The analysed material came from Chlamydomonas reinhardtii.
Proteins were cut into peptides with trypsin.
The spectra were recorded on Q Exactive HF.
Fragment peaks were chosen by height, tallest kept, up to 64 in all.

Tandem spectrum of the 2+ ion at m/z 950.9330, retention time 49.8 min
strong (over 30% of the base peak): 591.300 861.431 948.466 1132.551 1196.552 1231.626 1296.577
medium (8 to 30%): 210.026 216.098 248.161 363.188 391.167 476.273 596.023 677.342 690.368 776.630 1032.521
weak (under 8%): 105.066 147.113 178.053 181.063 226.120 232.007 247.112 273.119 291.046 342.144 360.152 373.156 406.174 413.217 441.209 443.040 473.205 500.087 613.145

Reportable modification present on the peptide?
The answer is yes: oxidation on M6 and oxidation on M9.

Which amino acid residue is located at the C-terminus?
K = lysine.

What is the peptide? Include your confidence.
SQGSVM[Oxidation]VTM[Oxidation]SGNVDIDTK, probability 99%

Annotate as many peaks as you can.
147.113  y(1)
216.098  b(2)
247.112  internal VM[Oxidation]
248.161  y(2)
273.119  b(3)
342.144  b(4)-H2O
360.152  b(4)
363.188  y(3)
391.167  internal GSVM[Oxidation]
441.209  b(5)-H2O
476.273  y(4)
591.300  y(5)
690.368  y(6)
861.431  y(8)
948.466  y(9)
1132.551  y(11)-CH4SO
1196.552  y(11)
1231.626  y(12)-CH4SO

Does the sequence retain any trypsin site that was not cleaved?
Zero missed sites.

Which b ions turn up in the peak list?
b2, b3 and b4.

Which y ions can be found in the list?
y1, y2, y3, y4, y5, y6, y8, y9 and y11.

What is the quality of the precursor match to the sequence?
A theoretical m/z of 950.9350 puts the error at -2.1 ppm.